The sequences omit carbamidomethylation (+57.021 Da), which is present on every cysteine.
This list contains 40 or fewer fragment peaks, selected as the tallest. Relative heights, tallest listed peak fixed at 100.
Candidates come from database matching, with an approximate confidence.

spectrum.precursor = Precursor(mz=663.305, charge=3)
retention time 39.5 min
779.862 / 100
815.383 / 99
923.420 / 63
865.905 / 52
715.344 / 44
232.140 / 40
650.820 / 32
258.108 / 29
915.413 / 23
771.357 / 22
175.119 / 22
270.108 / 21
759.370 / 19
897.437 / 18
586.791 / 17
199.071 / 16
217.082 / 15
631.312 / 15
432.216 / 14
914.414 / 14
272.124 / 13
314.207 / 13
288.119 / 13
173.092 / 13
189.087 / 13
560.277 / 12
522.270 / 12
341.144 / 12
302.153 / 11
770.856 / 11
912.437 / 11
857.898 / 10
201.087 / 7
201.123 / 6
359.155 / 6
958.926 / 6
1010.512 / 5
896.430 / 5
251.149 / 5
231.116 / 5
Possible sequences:
1. AADTAEEQERQQAQAEGR [0.99]
Monoisotopic mass: 1986.8991 Da
Intensity explained: 82%
Stretches of unproven order: R10-Q11, A15-E16
Peak assignments: int. TA at 173.092 | y1 at 175.119 | int. DT-CO at 189.087 | int. DT-H2O at 199.071 | int. AE at 201.087 | int. DT at 217.082 | y2 at 232.140 | b3 at 258.108 | int. ADT-H2O at 270.108 | int. ADT at 288.119 | b4-H2O at 341.144 | b4 at 359.155 | y4 at 432.216 | y9++ at 522.270 | y5 at 560.277 | y10++ at 586.791 | y6 at 631.312 | y11++ at 650.820 | y12++ at 715.344 | y7 at 759.370 | y13-H2O++ at 770.856 | y13++ at 779.862 | y14++ at 815.383 | y15++ at 865.905 | y16-H2O++ at 914.414 | y16++ at 923.420

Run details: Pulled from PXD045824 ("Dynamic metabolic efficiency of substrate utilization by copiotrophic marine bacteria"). Species in the dataset: Alteromonas macleodii and Ruegeria pomeroyi DSS-3. Experimental condition: strain: DSS-3; material: cells; medium: acetate. Proteins were digested with trypsin. The spectra were recorded on Orbitrap Fusion.